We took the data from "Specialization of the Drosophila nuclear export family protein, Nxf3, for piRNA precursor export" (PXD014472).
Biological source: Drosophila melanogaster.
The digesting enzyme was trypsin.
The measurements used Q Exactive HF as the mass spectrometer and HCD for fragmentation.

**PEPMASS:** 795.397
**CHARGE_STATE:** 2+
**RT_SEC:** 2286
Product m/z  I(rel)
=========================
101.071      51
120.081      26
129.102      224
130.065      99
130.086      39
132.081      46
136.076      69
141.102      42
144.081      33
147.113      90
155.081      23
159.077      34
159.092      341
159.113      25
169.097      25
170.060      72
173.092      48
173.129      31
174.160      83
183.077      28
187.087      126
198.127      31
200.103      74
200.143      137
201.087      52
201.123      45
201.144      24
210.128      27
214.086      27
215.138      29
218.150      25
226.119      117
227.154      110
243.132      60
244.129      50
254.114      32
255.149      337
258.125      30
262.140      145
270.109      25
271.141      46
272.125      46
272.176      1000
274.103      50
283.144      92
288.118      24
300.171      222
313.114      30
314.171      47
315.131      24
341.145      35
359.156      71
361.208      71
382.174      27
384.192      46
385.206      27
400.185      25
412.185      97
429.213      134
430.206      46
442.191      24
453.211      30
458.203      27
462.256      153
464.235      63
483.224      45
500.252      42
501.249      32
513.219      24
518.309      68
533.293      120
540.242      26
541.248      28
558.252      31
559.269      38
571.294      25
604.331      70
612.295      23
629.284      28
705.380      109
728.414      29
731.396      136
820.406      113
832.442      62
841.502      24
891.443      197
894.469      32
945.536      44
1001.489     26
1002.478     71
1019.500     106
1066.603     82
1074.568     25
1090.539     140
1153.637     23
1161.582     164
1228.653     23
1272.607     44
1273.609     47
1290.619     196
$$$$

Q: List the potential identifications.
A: WIEAAQADTAATVDK [99%]

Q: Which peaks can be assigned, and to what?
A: 101.071: Q immonium, 129.102: y1-18, 130.086: y1-17, 147.113: y1, 155.081: internal TA-18, 159.092: W immonium, 173.092: internal TA, 173.129: internal TV-28, 183.077: internal EA-18, 200.103: internal AQ, 201.087: internal EA, 201.123: internal TV, 215.138: internal IE-28, 243.132: internal IE, 244.129: y2-18, 254.114: internal EAA-18, 262.140: y2, 270.109: internal ADT-18, 271.141: internal AAQ, 272.125: internal EAA, 272.176: a2, 288.118: internal ADT, 300.171: b2, 314.171: internal IEA, 315.131: internal QAD, 359.156: internal ADTA, 361.208: y3, 385.206: internal IEAA, 400.185: internal EAAQ, 429.213: b3, 462.256: y4, 500.252: b4, 501.249: y10-18(2+), 533.293: y5, 571.294: b5, 604.331: y6, 705.380: y7, 820.406: y8, 891.443: y9, 1001.489: y10-18, 1002.478: y10-17, 1019.500: y10, 1090.539: y11, 1161.582: y12, 1272.607: y13-18, 1273.609: y13-18 13C, 1290.619: y13